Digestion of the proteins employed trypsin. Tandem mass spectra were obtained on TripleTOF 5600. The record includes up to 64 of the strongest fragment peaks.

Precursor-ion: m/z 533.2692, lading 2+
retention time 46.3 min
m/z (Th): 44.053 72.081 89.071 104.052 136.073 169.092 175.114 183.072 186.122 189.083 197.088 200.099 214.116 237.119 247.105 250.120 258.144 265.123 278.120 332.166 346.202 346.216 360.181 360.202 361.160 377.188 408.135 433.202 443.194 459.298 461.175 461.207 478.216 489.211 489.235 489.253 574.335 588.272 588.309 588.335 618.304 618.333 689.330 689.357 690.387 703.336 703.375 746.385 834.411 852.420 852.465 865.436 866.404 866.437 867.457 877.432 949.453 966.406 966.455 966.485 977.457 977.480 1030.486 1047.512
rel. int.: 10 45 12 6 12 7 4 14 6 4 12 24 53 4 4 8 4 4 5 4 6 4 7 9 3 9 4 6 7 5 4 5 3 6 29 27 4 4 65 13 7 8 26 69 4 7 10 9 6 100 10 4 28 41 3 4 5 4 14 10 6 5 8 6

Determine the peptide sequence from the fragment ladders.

Precursor record: m/z 533.2692 | charge 2+ | neutral mass 1064.524 Da.

For the y series, read from the C-terminus and start from water plus a proton (19.018):
y1 175.114: +156.096 = R
y3 360.202: +185.088 = perhaps A + N, or G + Q (order unknown)
y4 489.235: +129.033 = E
y5 588.309: +99.074 = V
y6 689.357: +101.048 = T
y7 852.420: +163.063 = Y
y8 966.455: +114.035 = N
Step from the last y ion to MH+: 99.08 = V

b ions, from the N-terminus, starting at a proton (1.007):
b2 214.116: +213.109 = perhaps G + R, or N + V (order unknown)
b3 377.188: +163.072 = Y

Partial sequence: VNYTVE<185.088>R.

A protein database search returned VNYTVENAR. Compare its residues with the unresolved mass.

NA accounts for the 185.088 gap (calc. 185.080).
Peptide mass: 1064.525 Da (calculated).

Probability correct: 0.99
Interpreted peaks:
72.081: immonium V
136.073: immonium Y
175.114: y1
186.122: a2
197.088: b2-NH3
214.116: b2
360.202: y3
377.188: b3
461.207: b4-NH3
478.216: b4
489.235: y4
588.309: y5
689.330: b6-NH3
689.357: y6
834.411: y7-H2O
852.420: y7
949.453: y8-NH3
966.455: y8